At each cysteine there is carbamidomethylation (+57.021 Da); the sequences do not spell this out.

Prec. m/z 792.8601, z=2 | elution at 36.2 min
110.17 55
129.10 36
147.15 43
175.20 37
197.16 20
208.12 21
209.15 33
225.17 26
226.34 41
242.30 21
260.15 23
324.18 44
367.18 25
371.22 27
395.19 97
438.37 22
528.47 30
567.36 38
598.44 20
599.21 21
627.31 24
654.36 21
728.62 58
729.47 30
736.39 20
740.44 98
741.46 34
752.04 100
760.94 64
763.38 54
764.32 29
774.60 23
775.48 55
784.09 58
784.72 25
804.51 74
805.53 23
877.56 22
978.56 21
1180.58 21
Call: QPDAMTHPDGM(ox)QIK
Chance of being right: 0.90
Formula: C65H105N19O23S2
Theoretical neutral mass: 1583.7072 Da
Mass error: -1.0 ppm
Explained intensity: 47%
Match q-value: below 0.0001
Order taken from the database: Q1-P2, D3-H7, P8-Q12
Peaks accounted for:
110.17 55 Imm-H
129.10 36 y1-18
147.15 43 y1
175.20 37 n/a
197.16 20 n/a
208.12 21 b2-18
209.15 33 b2-17
225.17 26 n/a
226.34 41 b2
242.30 21 y2-18
260.15 23 y2
324.18 44 b3-17
367.18 25 n/a
371.22 27 y3-17
395.19 97 b4-17
438.37 22 n/a
528.47 30 n/a
567.36 38 n/a
598.44 20 n/a
599.21 21 n/a
627.31 24 b6-17
654.36 21 n/a
728.62 58 n/a
729.47 30 n/a
736.39 20 n/a
740.44 98 n/a
741.46 34 n/a
752.04 100 n/a
760.94 64 n/a
763.38 54 b7-18
764.32 29 b7-18 iso1
774.60 23 n/a
775.48 55 n/a
784.09 58 p-18^2+
784.72 25 n/a
804.51 74 y7
805.53 23 y7 iso1
877.56 22 n/a
978.56 21 n/a
1180.58 21 b11-17

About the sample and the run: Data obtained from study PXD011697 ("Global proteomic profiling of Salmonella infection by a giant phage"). Sample conditions: organism: Salmonella enterica serovar Typhimurium; material: cells; medium: M9CA medium with glucose. Cleavage enzyme: trypsin. The measurements were made on Orbitrap Fusion Lumos. Fragment m/z values are accurate only to about 0.5.